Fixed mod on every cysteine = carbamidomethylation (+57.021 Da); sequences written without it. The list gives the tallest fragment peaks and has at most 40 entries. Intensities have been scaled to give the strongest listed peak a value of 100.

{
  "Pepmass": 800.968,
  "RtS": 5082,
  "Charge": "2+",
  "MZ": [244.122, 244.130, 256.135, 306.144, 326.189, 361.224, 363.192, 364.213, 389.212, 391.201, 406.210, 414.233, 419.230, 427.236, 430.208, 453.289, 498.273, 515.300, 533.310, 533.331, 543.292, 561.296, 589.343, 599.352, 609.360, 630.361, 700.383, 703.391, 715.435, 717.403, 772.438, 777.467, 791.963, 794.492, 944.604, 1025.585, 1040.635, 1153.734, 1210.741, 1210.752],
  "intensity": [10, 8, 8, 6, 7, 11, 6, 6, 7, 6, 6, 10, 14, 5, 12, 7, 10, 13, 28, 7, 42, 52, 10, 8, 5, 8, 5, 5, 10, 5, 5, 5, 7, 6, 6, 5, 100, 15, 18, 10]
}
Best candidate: TAAFGLPLLQLIDTK - strong
Chemical formula: C75H125N17O21
Share of listed intensity explained: 59%
Measured neutral mass: 1599.921 Da
Marked peaks: [(244.130, "b3"), (363.192, "y3"), (391.201, "b4"), (430.208, "b5-H2O"), (533.310, "a6"), (543.292, "b6-H2O"), (561.296, "b6"), (700.383, "y6-NH3"), (717.403, "y6"), (791.963, "parent-H2O++"), (1040.635, "y9"), (1153.734, "y10"), (1210.741, "y11")]

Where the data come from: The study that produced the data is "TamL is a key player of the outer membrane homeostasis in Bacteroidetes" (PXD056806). The sample derives from Flavobacterium johnsoniae. Outer membrane or OMV proteins digested by FASP with trypsin; nanoLC (C18 Aurora 25 cm, 60 min gradient) on timsTOF Pro with DDA-PASEF. Conditions of this sample: medium: CYE medium. The digestion used trypsin. Instrument for these spectra: timsTOF Pro.